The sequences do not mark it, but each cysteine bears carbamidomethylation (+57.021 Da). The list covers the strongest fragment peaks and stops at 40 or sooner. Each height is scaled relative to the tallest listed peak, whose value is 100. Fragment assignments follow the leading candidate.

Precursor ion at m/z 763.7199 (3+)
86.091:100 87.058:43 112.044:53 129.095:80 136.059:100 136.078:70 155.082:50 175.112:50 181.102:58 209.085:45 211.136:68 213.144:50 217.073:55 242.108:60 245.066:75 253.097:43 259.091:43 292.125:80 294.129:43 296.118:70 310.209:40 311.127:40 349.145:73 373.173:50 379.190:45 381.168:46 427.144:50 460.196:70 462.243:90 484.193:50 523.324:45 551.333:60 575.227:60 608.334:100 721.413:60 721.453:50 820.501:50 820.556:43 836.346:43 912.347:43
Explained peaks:
- 608.33: y(5)
- 721.41: y(6)
- 820.50: y(7)
- 373.17: b(3)
- 460.20: b(4)
- 575.23: b(5)
- 136.08: Y immonium
Sequences that fit:
  DKESDEDQAPSGPLVIGYQIK 0.90
Mods: none
Precursor error: +9.0 ppm
Explained intensity: 20%
Backbone bonds with an ion: 6 of 20
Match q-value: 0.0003
Protein match: DNA polymerase III PolC-type (polC, P13267)
Residues: 200-220
Precursor neutral mass: 2288.138 Da

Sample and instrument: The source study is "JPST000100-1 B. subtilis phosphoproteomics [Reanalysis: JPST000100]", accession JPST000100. The sample was sourced from Bacillus subtilis. Conditions of this sample: extract: phosphopeptide enrichment. The peptides result from digestion with trypsin. Acquisition was done on TripleTOF 5600.